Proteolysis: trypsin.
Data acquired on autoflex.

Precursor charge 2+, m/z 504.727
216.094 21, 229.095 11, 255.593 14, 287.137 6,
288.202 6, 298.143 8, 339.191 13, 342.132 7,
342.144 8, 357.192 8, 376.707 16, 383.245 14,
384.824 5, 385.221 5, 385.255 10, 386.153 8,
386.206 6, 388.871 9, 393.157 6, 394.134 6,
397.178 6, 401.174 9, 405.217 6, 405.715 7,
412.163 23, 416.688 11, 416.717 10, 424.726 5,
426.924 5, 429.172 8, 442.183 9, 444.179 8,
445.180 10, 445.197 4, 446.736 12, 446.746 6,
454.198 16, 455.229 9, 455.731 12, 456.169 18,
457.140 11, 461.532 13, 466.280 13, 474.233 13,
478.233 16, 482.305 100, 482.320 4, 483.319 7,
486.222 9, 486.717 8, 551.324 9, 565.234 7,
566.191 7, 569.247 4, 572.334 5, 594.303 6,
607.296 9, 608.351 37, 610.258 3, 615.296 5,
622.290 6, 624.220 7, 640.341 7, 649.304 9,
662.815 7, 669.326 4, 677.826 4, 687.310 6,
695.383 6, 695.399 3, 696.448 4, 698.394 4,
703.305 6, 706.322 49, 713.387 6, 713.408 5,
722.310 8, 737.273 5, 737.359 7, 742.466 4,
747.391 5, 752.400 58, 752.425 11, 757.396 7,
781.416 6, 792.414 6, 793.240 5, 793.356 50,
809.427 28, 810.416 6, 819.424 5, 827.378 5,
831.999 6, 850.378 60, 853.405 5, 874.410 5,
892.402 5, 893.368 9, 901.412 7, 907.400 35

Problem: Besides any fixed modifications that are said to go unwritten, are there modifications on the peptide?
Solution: Yes. To be listed: phosphorylation on S6.

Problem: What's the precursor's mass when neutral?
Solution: With 1.00728 as the proton mass, (m/z − 1.00728) × 2 = 1007.439 Da.

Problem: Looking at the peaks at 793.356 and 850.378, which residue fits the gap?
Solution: The interval measures 57.022 and matches glycine (G), residue mass 57.021.

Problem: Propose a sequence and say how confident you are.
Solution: TGGSGS[Phospho]PPLR
Probability: 0.99

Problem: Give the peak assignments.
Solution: 216.094 is b3+, 288.202 is y2+, 342.144 is b5-H2O+, 376.707 is y8-H3PO4++, 385.255 is y3+, 397.178 is y7++, 405.217 is y9-H3PO4++, 416.688 is y8-H2O++, 429.172 is b6-H3PO4+, 445.197 is y9-H2O++, 454.198 is y9++, 455.731 is precursor-H3PO4++, 482.305 is y4+, 551.324 is y5-H3PO4+, 608.351 is y6-H3PO4+, 649.304 is y5+, 695.383 is y7-H3PO4+, 706.322 is y6+, 752.400 is y8-H3PO4+, 793.356 is y7+, 809.427 is y9-H3PO4+, 850.378 is y8+, 907.400 is y9+

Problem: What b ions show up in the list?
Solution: b3.

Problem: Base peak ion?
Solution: The peak at m/z 482.305 is assigned to y4+, which represents the last 4 residues (PPLR), charge 1+.

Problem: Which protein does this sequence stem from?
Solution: AP-4 complex accessory subunit RUSC2 (RUSC2, Q8N2Y8), residues 554 to 563.

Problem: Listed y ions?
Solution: y2, y3, y4, y5, y6, y7, y8 and y9.